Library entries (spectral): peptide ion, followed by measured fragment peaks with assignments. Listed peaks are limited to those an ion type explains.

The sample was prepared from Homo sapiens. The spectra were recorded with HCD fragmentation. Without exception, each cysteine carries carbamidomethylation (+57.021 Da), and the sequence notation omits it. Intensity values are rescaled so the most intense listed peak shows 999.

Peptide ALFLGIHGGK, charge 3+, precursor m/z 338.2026
moz 110.072 y 116 id imm H
moz 120.081 y 999 id imm F
moz 129.102 y 31 id y1-H2O
moz 130.087 y 18 id y1-NH3
moz 143.118 y 30 id int LG-CO
moz 147.113 y 26 id y1
moz 157.134 y 608 id a2
moz 171.113 y 14 id int LG
moz 185.129 y 100 id b2
moz 195.088 y 55 id int HG
moz 199.611 y 23 id y4 2+
moz 204.135 y 24 id y2
moz 252.109 y 11 id int HGG
moz 256.154 y 11 id y5 2+
moz 261.157 y 167 id y3
moz 284.664 y 47 id y6 2+
moz 308.172 y 99 id int GIH
moz 318.181 y 32 id int FLG
moz 332.199 y 12 id b3
moz 341.206 y 114 id y7 2+
moz 365.194 y 39 id int GIHG
moz 380.205 y 42 id y4-H2O
moz 398.215 y 233 id y4
moz 414.740 y 50 id y8 2+
moz 421.255 y 22 id int LGIH
moz 511.300 y 36 id y5
moz 568.321 y 537 id y6
moz 681.405 y 204 id y7
moz 828.472 y 18 id y8
ID confidence: near certain, 99%

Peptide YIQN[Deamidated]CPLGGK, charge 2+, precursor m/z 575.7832
moz 129.102 y 87 id y1-H2O
moz 130.086 y 56 id y1-NH3
moz 136.076 y 921 id imm Y
moz 147.113 y 89 id y1
moz 204.135 y 73 id y2
moz 249.160 y 999 id a2
moz 261.157 y 423 id y3
moz 268.168 y 47 id int PLG
moz 277.156 y 112 id b2
moz 471.294 y 473 id y5
moz 746.356 y 375 id y7
moz 857.383 y 736 id y8-NH3
moz 874.406 y 508 id y8
ID confidence: near certain, 99%